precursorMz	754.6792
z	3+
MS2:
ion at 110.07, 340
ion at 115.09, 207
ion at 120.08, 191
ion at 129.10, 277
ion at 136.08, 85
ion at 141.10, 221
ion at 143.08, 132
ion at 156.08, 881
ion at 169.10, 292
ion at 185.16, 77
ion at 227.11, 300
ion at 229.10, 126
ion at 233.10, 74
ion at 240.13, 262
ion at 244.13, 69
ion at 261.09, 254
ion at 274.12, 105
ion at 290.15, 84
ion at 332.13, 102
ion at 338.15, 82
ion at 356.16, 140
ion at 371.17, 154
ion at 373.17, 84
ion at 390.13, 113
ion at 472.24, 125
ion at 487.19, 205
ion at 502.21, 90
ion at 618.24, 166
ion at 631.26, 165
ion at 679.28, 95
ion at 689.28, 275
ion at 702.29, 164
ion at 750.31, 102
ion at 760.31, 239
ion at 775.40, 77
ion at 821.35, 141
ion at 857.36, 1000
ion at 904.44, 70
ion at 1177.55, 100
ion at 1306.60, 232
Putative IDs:
#1 AAMEEFAAIKDEVPAAMMEAH - 0.99
Mods: none
Theoretical neutral mass: 2261.0167 Da
Explained intensity: 89%
Bond coverage: 15 of 20
Measured neutral mass: 2261.016 Da
Termini: one end was not made by the enzyme
Order not fixed by the main ion series: E4-F6, I9-D11
Fragment assignments: 110.07 is imm. H, 115.09 is a2, 120.08 is imm. F, 141.10 is int(PA-CO), 143.08 is b2, 156.08 is y1, 169.10 is int(PA), 227.11 is y2, 233.10 is int(ME-CO), 240.13 is int(PAA), 244.13 is int(KD), 261.09 is int(ME), 274.12 is b3, 290.15 is int(FAA), 332.13 is int(AME), 338.15 is y3-H2O, 356.16 is y3, 371.17 is int(PAAM), 373.17 is int(KDE), 390.13 is int(MEE), 472.24 is int(KDEV), 487.19 is y4, 502.21 is int(PAAMM), 618.24 is y5, 631.26 is int(PAAMME), 679.28 is b6, 689.28 is y6, 750.31 is b7, 760.31 is y7, 821.35 is b8, 857.36 is y8, 1177.55 is b11, 1306.60 is b12

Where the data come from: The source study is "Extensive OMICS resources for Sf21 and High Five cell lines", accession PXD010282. Species in the dataset: Spodoptera frugiperda and Trichoplusia ni. The protein sample was treated with trypsin for digestion. The software merged each recognised isotope cluster into one peak at charge 1.